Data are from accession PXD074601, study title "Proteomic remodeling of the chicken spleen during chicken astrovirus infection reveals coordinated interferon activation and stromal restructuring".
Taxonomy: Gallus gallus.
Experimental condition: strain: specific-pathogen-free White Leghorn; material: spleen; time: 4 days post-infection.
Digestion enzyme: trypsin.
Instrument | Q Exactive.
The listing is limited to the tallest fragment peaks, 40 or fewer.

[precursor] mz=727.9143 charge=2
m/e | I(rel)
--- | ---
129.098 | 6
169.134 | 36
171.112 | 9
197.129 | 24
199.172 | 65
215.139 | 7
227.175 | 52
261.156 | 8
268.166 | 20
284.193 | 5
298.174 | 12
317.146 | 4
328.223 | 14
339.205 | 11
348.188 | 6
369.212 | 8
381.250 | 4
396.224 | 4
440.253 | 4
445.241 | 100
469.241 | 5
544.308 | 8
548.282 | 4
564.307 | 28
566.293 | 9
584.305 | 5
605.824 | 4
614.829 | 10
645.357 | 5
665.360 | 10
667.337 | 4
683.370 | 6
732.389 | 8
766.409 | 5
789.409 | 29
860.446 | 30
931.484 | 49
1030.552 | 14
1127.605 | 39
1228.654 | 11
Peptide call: LITPVAAGSTVPSNK
Probability: 99%
Other possibilities: n/a
Chemical formula: C64H111N17O21
Precursor mass error: +0.0 ppm
Explained intensity: 81%
Protein: L-lactate dehydrogenase B chain (LDHB, P00337)
Precursor neutral mass: 1453.814 Da
Peak assignments:
* 261.156 = y2+
* 348.188 = y3+
* 445.241 = y4+
* 544.308 = y5+
* 645.357 = y6+
* 732.389 = y7+
* 789.409 = y8+
* 860.446 = y9+
* 931.484 = y10+
* 1030.552 = y11+
* 1127.605 = y12+
* 564.307 = y12++
* 1228.654 = y13+
* 614.829 = y13++
* 227.175 = b2+
* 328.223 = b3+
* 605.824 = y13-H2O++
* 169.134 = int PV-CO
* 171.112 = int VA
* 197.129 = int PV
* 215.139 = int IT
* 268.166 = int PVA
* 298.174 = int TPV
* 317.146 = int AGST
* 339.205 = int PVAA
* 369.212 = int TPVA
* 396.224 = int PVAAG